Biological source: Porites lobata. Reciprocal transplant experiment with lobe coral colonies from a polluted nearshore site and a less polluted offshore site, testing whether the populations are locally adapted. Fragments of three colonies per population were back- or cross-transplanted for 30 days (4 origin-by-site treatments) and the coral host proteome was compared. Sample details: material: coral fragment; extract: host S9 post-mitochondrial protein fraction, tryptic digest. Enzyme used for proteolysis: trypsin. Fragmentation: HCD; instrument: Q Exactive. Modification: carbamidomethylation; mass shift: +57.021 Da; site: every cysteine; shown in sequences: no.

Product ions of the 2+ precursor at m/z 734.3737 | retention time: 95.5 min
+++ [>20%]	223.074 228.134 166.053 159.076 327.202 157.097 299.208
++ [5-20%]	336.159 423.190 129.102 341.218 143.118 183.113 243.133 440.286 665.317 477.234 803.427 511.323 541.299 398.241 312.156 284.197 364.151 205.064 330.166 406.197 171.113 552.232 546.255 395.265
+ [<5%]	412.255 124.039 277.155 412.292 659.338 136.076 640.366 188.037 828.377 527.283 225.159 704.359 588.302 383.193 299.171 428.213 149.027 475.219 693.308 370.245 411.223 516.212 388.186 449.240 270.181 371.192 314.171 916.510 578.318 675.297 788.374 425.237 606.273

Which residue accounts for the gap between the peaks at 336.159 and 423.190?
The gap amounts to 87.031; the matching residue is serine (S) at residue mass 87.032.

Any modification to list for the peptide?
Yes. The peptide carries the following: oxidation on M14.

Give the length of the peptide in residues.
Peptide length = 14 residues.

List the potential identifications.
* GVAVIAEYLESLGM[Oxidation] (99%)

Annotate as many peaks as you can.
223.074 is y(2); 228.134 is b(3); 166.053 is y(1); 159.076 is y(2)-CH4SO; 327.202 is b(4); 157.097 is b(2); 299.208 is a(4); 336.159 is y(3); 423.190 is y(4); 129.102 is a(2); 143.118 is internal VA-CO; 243.133 is internal LE; 440.286 is b(5); 665.317 is y(6); 477.234 is internal IAEY; 803.427 is b(8); 511.323 is b(6); 312.156 is internal LES-H2O; 284.197 is internal AVI; 364.151 is internal AEY; 205.064 is y(2)-H2O; 330.166 is internal LES; 406.197 is internal EYL; 171.113 is internal VA; 552.232 is y(5); 277.155 is internal YL; 412.292 is a(5); 136.076 is Y immonium; 640.366 is b(7); 828.377 is y(7); 388.186 is internal EYL-H2O; 270.181 is internal VAV; 314.171 is internal IAE; 916.510 is b(9)

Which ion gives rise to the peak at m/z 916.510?
The signal at m/z 916.510 corresponds to b(9), namely the first 9 residues (GVAVIAEYL), charge 1+.

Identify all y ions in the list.
y1, y2, y3, y4, y5, y6 and y7.